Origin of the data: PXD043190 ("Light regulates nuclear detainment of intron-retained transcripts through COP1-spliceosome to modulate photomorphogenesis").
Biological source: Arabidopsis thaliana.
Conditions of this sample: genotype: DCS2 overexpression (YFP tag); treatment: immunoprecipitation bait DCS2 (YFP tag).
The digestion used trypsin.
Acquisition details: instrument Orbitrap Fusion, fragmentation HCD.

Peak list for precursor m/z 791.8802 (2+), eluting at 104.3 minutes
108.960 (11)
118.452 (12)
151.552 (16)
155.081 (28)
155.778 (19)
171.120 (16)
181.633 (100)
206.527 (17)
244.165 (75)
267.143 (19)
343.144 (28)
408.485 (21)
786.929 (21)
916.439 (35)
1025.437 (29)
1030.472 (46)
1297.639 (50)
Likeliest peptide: PGMGPLNNEDVTNPK
Match probability: 99%
Runners-up: nothing close
Molecular formula: C66H107N19O24S
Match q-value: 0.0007
Matched peaks:
| m/z | ion |
|---|---|
| 244.165 | y2 |
| 916.439 | y8 |
| 1030.472 | y9 |
| 1297.639 | y12 |
| 155.081 | b2 |
| 343.144 | b4 |
| 1025.437 | b10 |